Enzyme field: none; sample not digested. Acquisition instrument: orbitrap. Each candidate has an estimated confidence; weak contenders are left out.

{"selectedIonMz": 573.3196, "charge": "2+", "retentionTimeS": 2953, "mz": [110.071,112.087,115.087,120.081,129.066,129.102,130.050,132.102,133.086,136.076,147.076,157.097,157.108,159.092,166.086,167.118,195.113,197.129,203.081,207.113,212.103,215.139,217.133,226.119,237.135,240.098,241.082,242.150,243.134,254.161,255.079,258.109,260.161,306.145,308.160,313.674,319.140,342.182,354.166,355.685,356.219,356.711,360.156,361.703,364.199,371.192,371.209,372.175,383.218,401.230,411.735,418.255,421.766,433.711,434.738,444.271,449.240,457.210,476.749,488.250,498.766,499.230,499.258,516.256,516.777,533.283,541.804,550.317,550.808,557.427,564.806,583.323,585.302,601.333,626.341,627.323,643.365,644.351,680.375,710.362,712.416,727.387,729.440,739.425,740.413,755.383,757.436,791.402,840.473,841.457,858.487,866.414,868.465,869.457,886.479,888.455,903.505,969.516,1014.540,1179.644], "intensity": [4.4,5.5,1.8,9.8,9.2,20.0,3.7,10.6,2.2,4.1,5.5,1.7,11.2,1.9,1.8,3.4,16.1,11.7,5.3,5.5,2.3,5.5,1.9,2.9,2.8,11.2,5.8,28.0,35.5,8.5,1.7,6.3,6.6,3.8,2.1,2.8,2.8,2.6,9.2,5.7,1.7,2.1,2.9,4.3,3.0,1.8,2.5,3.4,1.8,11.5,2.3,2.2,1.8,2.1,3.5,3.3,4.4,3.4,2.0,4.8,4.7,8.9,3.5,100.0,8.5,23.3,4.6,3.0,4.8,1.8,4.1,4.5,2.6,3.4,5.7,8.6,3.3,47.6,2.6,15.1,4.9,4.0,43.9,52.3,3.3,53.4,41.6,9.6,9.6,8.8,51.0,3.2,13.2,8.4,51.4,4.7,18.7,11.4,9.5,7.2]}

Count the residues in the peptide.
Number of residues: 9.

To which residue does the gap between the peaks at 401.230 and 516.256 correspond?
Observed 115.026, residue mass 115.027, matched to aspartate (D).

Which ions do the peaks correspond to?
  132.102 y1
  260.161 y2
  254.161 b2
  401.230 b3
  516.256 b4
  644.351 b5
  757.436 b6
  886.479 b7
  1014.540 b8
  242.150 y2-H2O
  243.134 y2-NH3
  371.192 y3-H2O
  372.175 y3-NH3
  364.199 y6-H2O++
  237.135 b2-NH3
  383.218 b3-H2O
  499.230 b4-NH3
  626.341 b5-H2O
  627.323 b5-NH3
  313.674 b5-H2O++
  739.425 b6-H2O
  740.413 b6-NH3
  868.465 b7-H2O
  869.457 b7-NH3
  434.738 b7-H2O++
  498.766 b8-H2O++
  499.258 b8-NH3++
  729.440 a6
  858.487 a7
  564.806 parent-NH3++
  240.098 internal EQ-H2O
  258.109 internal EQ
  360.156 internal PFD
  488.250 internal PFDK
  601.333 internal PFDKL
  112.087 imm. R-NH3
  120.081 imm. F

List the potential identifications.
RPFDKLEQL
How sure: confident, 99%

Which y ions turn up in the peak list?
y1 and y2.